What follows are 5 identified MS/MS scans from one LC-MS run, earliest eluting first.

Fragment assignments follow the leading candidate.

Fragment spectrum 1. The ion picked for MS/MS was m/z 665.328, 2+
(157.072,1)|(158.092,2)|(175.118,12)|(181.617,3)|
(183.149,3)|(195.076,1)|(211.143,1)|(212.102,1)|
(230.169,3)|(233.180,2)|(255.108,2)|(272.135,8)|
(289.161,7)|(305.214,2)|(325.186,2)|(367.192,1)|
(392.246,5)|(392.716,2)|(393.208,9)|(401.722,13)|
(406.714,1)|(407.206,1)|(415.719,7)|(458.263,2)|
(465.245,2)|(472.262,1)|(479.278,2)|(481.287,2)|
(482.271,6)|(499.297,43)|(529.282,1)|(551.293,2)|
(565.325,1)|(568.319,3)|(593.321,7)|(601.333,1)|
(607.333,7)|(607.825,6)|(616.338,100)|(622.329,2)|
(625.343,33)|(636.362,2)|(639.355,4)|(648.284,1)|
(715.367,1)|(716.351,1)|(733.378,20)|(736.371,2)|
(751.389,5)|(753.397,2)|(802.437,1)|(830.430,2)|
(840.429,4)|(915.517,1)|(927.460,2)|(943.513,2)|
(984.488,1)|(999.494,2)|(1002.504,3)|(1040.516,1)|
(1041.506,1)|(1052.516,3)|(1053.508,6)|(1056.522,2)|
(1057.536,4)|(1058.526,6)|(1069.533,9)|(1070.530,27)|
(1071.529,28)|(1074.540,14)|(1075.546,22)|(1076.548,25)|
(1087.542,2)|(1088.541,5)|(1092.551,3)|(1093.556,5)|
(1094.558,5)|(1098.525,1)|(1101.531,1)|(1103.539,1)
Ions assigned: y1 +R = 175.118, y2 +N = 289.161, y4 +PI = 499.297, b1 +(tmtpro)-S = 392.246, b2 +S = 479.278, b3 +N = 593.321, y1-NH3 = 158.092, y2-NH3 = 272.135, y4-H2O = 481.287, y4-NH3 = 482.271, y5-H3PO4 = 568.319, y5-H2O = 648.284, y6-H3PO4 = 639.355, y7-H3PO4 = 753.397, y8-H3PO4 = 840.429, b5-H3PO4 = 733.378, b6-H3PO4 = 830.430, b7-H3PO4 = 943.513, a3 = 565.325, precursor-H3PO4++ = 616.338, internal PI-CO = 183.149, internal PI = 211.143, internal PIN = 325.186, tag ion = 305.214
Top hit: (tmtpro)-SSNAS(ph)PINR, probability 99%
Molecular formula: C45[13C]7H90N15[15N]2O21P | Calculated mass: 1328.6410 Da | Termini: one end was not made by the enzyme

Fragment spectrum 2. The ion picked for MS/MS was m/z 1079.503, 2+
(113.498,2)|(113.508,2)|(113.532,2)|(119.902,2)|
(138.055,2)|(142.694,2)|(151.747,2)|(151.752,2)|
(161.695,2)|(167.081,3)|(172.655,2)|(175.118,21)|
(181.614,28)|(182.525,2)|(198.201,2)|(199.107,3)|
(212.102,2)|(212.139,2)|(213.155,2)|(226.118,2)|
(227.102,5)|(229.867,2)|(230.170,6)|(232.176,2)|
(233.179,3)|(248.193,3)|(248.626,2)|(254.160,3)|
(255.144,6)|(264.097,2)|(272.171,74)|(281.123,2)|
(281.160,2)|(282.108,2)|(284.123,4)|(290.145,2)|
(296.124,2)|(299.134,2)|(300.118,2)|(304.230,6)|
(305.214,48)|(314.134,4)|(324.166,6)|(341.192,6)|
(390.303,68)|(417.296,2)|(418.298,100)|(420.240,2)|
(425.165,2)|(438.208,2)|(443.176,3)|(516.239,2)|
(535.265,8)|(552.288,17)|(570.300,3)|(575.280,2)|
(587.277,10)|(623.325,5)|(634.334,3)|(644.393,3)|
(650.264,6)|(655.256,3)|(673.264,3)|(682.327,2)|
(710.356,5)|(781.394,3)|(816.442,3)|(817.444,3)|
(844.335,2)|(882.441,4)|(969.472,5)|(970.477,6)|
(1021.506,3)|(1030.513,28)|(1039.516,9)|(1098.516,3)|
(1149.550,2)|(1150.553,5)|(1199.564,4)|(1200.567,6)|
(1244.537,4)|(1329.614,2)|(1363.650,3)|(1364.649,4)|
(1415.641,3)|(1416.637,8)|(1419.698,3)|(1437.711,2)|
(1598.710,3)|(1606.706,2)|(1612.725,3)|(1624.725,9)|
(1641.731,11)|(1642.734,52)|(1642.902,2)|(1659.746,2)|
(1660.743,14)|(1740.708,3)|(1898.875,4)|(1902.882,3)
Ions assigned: y1 +R = 175.118, y2 +P = 272.171, y5 +PNS(ph) = 650.264, b1 +(tmtpro)-I = 418.298, b3 +PE = 644.393, y2-H2O = 254.160, y2-NH3 = 255.144, y3-H3PO4 = 341.192, y5-H3PO4 = 552.288, y6-H3PO4 = 623.325, y7-H3PO4 = 710.356, y8-H3PO4 = 781.394, y9-H3PO4 = 882.441, y10-H3PO4 = 969.472, y11-H3PO4 = 1098.516, y12-H3PO4 = 1199.564, y14-H3PO4 = 1415.641, y16-H3PO4 = 1641.731, a1 = 390.303, internal PE-CO = 199.107, internal PN = 212.102, internal PE = 227.102, internal PES-H2O = 296.124, internal PES = 314.134, internal PESE = 443.176, internal PESETE = 673.264, tag ion = 305.214, y10-H3PO4 13C = 970.477, y12-H3PO4 13C = 1200.567, y14-H3PO4 13C = 1416.637, y16-H3PO4 13C = 1642.734
Top hit: (tmtpro)-IPESETESTASAPNS(ph)PR selected as M+1, probability 98%
Molecular formula: C80[13C]7H143N22[15N]2O37P | Calculated mass: 2155.9959 Da

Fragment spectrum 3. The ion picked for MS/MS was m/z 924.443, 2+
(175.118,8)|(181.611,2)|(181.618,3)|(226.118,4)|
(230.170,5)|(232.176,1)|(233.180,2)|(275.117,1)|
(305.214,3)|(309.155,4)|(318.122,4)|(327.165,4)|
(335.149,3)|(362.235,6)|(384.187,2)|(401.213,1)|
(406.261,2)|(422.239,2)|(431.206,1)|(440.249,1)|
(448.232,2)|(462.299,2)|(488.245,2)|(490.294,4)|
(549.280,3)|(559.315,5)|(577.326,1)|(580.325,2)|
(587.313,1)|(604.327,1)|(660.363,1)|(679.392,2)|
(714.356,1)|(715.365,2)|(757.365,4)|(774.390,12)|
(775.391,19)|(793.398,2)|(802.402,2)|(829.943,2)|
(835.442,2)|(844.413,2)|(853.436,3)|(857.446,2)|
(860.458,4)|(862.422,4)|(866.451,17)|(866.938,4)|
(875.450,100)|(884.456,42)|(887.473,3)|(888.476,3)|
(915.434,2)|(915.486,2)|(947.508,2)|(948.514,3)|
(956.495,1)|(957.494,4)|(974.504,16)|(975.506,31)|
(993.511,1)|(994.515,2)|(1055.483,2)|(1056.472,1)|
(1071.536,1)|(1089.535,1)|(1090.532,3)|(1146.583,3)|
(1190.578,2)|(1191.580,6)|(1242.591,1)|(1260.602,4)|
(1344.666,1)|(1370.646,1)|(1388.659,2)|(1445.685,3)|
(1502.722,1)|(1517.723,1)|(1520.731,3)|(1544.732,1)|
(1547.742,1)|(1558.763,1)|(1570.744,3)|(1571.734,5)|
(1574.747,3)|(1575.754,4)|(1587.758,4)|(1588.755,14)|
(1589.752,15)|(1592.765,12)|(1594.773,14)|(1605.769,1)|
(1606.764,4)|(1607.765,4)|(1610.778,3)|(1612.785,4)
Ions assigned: y1 +R = 175.118, y2 +C(cam) = 335.149, y3 +I = 448.232, y4 +T = 549.280, y6 +PQ = 774.390, y7 +L = 887.473, y8 +S = 974.504, y9 +D = 1089.535, y10 +T = 1190.578, b1 +(tmtpro)-G = 362.235, b2 +Q = 490.294, y2-NH3 = 318.122, y3-NH3 = 431.206, y6-NH3 = 757.365, y8-H2O = 956.495, b3-H3PO4 = 559.315, b4-H3PO4 = 660.363, b5-H3PO4 = 775.391, b6-H3PO4 = 862.422, b7-H3PO4 = 975.506, a2 = 462.299, internal PQT-H2O = 309.155, internal PQT = 327.165, internal LPQT = 440.249, tag ion = 305.214, y7 13C = 888.476, y8-H2O 13C = 957.494, y9 13C = 1090.532, y10 13C = 1191.580
Top hit: (tmtpro)-GQS(ph)TDSLPQTIC(cam)R selected as M+1, probability 85%; alternatively (tmtpro)-GQST(ph)DSLPQTIC(cam)R selected as M+1, probability 15%
Same sequence; the site is what is uncertain.
Molecular formula: C66[13C]7H125N20[15N]2O29PS | Calculated mass: 1845.8617 Da

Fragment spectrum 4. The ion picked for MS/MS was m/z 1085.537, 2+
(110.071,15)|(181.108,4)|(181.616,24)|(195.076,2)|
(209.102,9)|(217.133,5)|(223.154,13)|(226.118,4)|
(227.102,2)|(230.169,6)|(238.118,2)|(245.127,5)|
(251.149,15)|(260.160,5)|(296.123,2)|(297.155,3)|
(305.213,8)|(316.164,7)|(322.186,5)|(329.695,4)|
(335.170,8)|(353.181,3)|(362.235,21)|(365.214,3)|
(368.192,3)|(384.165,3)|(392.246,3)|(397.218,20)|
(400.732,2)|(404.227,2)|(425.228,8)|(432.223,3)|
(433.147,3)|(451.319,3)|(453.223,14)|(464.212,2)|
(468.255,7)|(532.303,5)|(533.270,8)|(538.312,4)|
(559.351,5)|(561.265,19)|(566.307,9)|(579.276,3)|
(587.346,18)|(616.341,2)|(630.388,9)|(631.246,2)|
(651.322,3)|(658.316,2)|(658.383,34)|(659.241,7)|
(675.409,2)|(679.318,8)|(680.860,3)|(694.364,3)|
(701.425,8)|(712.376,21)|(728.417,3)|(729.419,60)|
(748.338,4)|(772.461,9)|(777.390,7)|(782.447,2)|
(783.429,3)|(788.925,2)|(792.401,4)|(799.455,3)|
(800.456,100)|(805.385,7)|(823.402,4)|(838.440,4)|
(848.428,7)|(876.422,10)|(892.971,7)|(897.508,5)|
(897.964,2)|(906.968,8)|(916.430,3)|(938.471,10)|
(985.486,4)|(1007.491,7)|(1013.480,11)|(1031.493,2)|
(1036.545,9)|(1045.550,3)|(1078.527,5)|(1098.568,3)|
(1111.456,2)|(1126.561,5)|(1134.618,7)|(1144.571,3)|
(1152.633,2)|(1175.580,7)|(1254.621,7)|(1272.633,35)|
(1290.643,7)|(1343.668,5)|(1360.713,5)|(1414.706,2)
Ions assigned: y2 +IQ = 260.160, y3 +H = 397.218, y4 +A = 468.255, y6 +PF = 712.376, y8 +PE = 938.471, b1 +(tmtpro)-G = 362.235, b3 +PQ = 587.346, b4 +A = 658.383, b5 +A = 729.419, b6 +A = 800.456, b7 +P = 897.508, y7-H2O = 823.402, y9-H3PO4 = 1007.491, y10-H3PO4 = 1078.527, y11-H3PO4 = 1175.580, y12-H3PO4 = 1272.633, y13-H3PO4 = 1343.668, y14-H3PO4 = 1414.706, y14-NH3++ = 748.338, b6-H2O = 782.447, b6-NH3 = 783.429, b10-H3PO4 = 1134.618, b12-H3PO4 = 1360.713, b16-H3PO4++ = 906.968, a3 = 559.351, a4 = 630.388, a5 = 701.425, a6 = 772.461, precursor-H3PO4++ = 1036.545, internal AH-CO = 181.108, internal AH = 209.102, internal PF-CO = 217.133, internal HI-CO = 223.154, internal PQ = 226.118, internal PE = 227.102, internal PF = 245.127, internal HI = 251.149, internal PQA = 297.155, internal PFA = 316.164, internal AHI = 322.186, internal PQAA = 368.192, internal PPAS(ph) = 433.147, internal PFAH = 453.223, internal PFAHI = 566.307, internal PPAS(ph)PE = 659.241, internal PEPFAH = 679.318, Imm-H = 110.071, tag ion = 305.213
Top hit: (tmtpro)-GPQAAAPPAS(ph)PEPFAHIQ, probability 99%
Molecular formula: C89[13C]7H146N23[15N]2O30P | Calculated mass: 2169.0581 Da | Termini: one end was not made by the enzyme

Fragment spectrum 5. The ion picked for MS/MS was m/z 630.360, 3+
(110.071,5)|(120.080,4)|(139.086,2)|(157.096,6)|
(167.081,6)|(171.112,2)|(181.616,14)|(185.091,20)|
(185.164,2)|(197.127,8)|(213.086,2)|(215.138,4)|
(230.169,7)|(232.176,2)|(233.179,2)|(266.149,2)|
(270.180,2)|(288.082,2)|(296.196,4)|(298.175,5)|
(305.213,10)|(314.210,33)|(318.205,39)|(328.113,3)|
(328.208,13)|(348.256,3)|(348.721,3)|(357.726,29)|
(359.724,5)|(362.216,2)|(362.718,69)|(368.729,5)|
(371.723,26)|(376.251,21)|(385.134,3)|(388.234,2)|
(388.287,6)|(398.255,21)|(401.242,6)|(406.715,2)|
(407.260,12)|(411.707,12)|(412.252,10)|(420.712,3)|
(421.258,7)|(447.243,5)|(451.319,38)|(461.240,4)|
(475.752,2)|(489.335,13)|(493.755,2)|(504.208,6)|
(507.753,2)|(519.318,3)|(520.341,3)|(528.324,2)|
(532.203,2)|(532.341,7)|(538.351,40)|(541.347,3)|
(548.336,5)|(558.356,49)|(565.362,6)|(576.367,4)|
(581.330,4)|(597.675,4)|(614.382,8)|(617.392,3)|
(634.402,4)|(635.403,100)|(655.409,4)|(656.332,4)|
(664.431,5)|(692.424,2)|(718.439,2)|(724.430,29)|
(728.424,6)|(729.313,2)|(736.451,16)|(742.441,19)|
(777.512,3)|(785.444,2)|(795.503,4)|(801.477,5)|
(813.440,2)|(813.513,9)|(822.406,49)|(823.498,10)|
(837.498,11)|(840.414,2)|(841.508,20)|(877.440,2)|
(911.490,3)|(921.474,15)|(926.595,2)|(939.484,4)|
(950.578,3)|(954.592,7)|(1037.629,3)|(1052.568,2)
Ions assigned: y1 +K(tmtpro) = 451.319, y2 +S = 538.351, y3 +P = 635.403, y3++ = 318.205, y4 +T = 736.451, y4++ = 368.729, y5 +T = 837.498, y6 +L = 950.578, b1 +(tmtpro)-A = 376.251, b2 +L = 489.335, b3 +S(ph) = 656.332, b5 +PS = 840.414, b6 +V = 939.484, b7 +L = 1052.568, y2-H2O = 520.341, y3-H2O = 617.392, y4-H2O = 718.439, y4-H2O++ = 359.724, b3-H3PO4 = 558.356, b4-H3PO4 = 655.409, b5-H3PO4 = 742.441, b5-H2O = 822.406, b6-H3PO4 = 841.508, b6-H2O = 921.474, b7-H3PO4 = 954.592, a1 = 348.256, a6 = 911.490, internal PS-CO = 157.096, internal PS-H2O = 167.081, internal PS = 185.091, internal LT-H2O = 197.127, internal LT = 215.138, tag ion = 305.213
Top hit: (tmtpro)-ALS(ph)PSVLTTPSK(tmtpro), probability 99%
Molecular formula: C69[13C]14H144N15[15N]4O27P | Calculated mass: 1888.0568 Da | Termini: one end was not made by the enzyme

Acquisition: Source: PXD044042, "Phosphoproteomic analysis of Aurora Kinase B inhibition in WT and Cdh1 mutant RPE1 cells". Sampled organism(s): Homo sapiens. Conditions of this sample: strain: RPE1; material: cells; tmt mix: wild type and Cdh1 mutant, barasertib and untreated. Digestion of the proteins employed trypsin. Instrument used: Orbitrap Eclipse. Fragmentation used: HCD.